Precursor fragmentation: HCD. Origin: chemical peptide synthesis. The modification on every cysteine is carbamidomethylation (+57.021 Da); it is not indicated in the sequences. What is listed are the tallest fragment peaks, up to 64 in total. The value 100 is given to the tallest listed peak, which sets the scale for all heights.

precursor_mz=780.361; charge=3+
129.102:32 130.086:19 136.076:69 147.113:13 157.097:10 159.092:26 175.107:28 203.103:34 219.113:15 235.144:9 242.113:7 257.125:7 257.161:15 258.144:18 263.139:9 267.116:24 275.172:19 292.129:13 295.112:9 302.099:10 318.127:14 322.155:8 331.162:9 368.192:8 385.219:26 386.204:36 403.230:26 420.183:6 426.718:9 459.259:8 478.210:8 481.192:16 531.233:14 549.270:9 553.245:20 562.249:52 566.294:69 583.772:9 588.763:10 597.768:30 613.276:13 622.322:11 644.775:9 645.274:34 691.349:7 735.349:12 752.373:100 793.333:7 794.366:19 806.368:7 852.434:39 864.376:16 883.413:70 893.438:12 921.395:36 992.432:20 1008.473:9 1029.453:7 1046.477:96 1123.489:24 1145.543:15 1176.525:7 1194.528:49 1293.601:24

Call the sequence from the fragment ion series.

The precursor is at m/z 780.361, its charge is 3+, and its neutral mass is 2338.061 Da.

y series, C-terminal end first, starting from the mass of water plus a proton (19.018):
y1 147.113: +128.095 = K
y2 275.172: +128.059 = Q
y3 403.230: +128.058 = Q
y4 566.294: +163.064 = Y
y5 752.373: +186.079 = W
y6 883.413: +131.040 = M
y7 1046.477: +163.064 = Y
y8 1145.543: +99.066 = V
The gap from the last y ion to the whole peptide (MH+) is 1193.53, which corresponds to an open gap

b series (read from the N-terminus; start 1.007, a proton):
b2 203.103: +202.096 = a gap consistent with A + M, or T + T
b? 331.162: +128.059 = a gap consistent with Q, or A + G
b? 459.259: +128.097 = K
b? 622.322: +163.063 = Y
b? 794.366: +172.044 = a gap consistent with D + G
b? 893.438: +99.072 = V
b? 1008.473: +115.035 = D
b? 1123.489: +115.016 = D
b? 1194.528: +71.039 = A
b? 1293.601: +99.073 = V

Sequence with mass gaps: [202.096][128.059]KY[172.044]VDDAVYMWYQQK.

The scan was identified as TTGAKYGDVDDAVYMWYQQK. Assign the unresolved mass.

The gap of 202.096 is TT, calculated 202.095.
The gap of 128.059 is GA, calculated 128.059.
The gap of 172.044 is GD, calculated 172.048.
The whole peptide comes to 2338.058 Da, against 2338.061 measured.

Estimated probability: 99%
Assigned peaks: {"129.102": "y1-H2O", "130.086": "y1-NH3", "136.076": "imm Y", "147.113": "y1", "159.092": "imm W", "175.107": "a2", "203.103": "b2", "235.144": "VY-CO internal", "242.113": "b3-H2O", "257.125": "QQ internal", "257.161": "y2-H2O", "258.144": "y2-NH3", "263.139": "VY internal", "267.116": "YM-CO internal", "275.172": "y2", "292.129": "YQ internal", "295.112": "YM internal", "302.099": "DDA internal", "318.127": "MW internal", "331.162": "b4", "385.219": "y3-H2O", "386.204": "y3-NH3", "403.230": "y3", "459.259": "b5", "478.210": "WYQ internal", "481.192": "YMW internal", "549.270": "y4-NH3", "553.245": "b11-H2O++", "562.249": "b11++", "566.294": "y4", "588.763": "b12-H2O++", "597.768": "b12++", "622.322": "b6", "735.349": "y5-NH3", "752.373": "y5", "794.366": "b8", "883.413": "y6", "893.438": "b9", "1008.473": "b10", "1029.453": "y7-NH3", "1046.477": "y7", "1123.489": "b11", "1145.543": "y8", "1176.525": "b12-H2O", "1194.528": "b12", "1293.601": "b13"}